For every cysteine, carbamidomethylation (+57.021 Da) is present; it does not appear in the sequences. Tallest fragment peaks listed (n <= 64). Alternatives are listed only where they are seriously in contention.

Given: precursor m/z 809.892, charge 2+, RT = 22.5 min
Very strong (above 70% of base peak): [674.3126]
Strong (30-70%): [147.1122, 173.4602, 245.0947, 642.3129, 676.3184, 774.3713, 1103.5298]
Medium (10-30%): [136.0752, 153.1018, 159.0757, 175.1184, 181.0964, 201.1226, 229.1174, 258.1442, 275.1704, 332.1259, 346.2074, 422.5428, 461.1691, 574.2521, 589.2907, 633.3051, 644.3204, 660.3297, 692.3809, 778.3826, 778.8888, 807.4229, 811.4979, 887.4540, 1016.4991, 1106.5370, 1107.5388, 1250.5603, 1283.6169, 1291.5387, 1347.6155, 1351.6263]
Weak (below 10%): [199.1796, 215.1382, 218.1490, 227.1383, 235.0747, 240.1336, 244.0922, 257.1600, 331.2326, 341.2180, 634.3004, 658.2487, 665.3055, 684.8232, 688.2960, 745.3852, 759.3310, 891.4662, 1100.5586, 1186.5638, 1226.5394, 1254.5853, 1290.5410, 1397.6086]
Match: TGIPM(+15.99)SEINANEAQK
Confidence: 0.99
Other candidates: nothing close
PTMs: oxidation on M5; Elemental formula: C66H111N19O26S; Calculated monoisotopic mass: 1617.7668 Da; Intensity explained: 47%; Bond coverage: 12 of 14; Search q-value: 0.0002; Residues the ladder does not order: T1-G2, N11-E12
Annotated peaks: 147.1122 is y1, 275.1704 is y2, 346.2074 is y3, 589.2907 is y5, 660.3297 is y6, 774.3713 is y7, 887.4540 is y8, 1016.4991 is y9, 1103.5298 is y10, 1250.5603 is y11, 1347.6155 is y12, 674.3126 is y12++, 159.0757 is b2, 257.1600 is y2-H2O, 258.1442 is y2-NH3, 642.3129 is y6-H2O, 1186.5638 is y11-CH4SO, 1283.6169 is y12-CH4SO, 665.3055 is y12-H2O++, 332.1259 is internal PM(+15.99)S, 461.1691 is internal PM(+15.99)SE, 574.2521 is internal PM(+15.99)SEI, 688.2960 is internal PM(+15.99)SEIN

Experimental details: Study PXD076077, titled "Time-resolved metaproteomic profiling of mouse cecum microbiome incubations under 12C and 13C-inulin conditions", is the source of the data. Digest: trypsin. Run on Orbitrap Fusion, fragmented with HCD.